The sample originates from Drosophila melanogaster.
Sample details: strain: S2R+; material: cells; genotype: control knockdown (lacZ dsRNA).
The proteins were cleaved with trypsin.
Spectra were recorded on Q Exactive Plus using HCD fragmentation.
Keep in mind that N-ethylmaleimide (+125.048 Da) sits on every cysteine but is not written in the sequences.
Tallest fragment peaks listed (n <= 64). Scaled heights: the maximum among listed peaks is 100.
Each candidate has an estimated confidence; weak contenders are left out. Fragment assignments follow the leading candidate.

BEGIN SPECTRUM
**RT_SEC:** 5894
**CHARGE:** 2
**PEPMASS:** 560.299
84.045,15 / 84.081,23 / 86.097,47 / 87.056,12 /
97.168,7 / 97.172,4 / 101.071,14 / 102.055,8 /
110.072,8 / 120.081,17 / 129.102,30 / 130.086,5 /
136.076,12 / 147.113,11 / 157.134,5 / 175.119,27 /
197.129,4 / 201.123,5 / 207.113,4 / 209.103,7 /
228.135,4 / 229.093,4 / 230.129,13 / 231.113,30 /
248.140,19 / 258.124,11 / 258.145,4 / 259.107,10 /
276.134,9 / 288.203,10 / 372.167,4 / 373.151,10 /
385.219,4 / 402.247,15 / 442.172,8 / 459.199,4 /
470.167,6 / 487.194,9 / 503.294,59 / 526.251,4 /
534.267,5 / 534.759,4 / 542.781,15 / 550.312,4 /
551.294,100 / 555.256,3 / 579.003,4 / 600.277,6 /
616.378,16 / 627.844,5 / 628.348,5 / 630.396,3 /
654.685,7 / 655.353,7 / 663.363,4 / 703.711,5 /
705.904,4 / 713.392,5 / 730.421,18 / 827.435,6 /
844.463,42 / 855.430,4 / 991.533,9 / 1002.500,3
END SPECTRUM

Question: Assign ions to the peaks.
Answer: 84.045 imm(Q-NH3) | 86.097 imm(L/I) | 87.056 imm(N) | 101.071 a(1) | 120.081 imm(F) | 175.119 y(1) | 228.135 internal NI | 229.093 internal NN | 248.140 a(2) | 258.124 b(2)-H2O | 259.107 b(2)-NH3 | 276.134 b(2) | 288.203 y(2) | 372.167 b(3)-H2O | 373.151 b(3)-NH3 | 385.219 y(3)-NH3 | 402.247 y(3) | 487.194 b(4)-NH3 | 503.294 y(4) | 551.294 precursor-H2O++ | 600.277 b(5)-NH3 | 616.378 y(5) | 713.392 y(6)-NH3 | 730.421 y(6) | 827.435 y(7)-NH3 | 844.463 y(7) | 991.533 y(8)

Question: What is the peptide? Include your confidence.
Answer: QFNNITNLR
Chance of being right: 0.99

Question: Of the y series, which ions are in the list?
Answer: y1, y2, y3, y4, y5, y6, y7 and y8.

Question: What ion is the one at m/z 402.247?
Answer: The ion observed at m/z 402.247 is y(3). It represents the last 3 residues (NLR), charge 1+.

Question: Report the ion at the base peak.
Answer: Peak at m/z 551.294, assigned precursor-H2O++: the whole peptide after loss of water.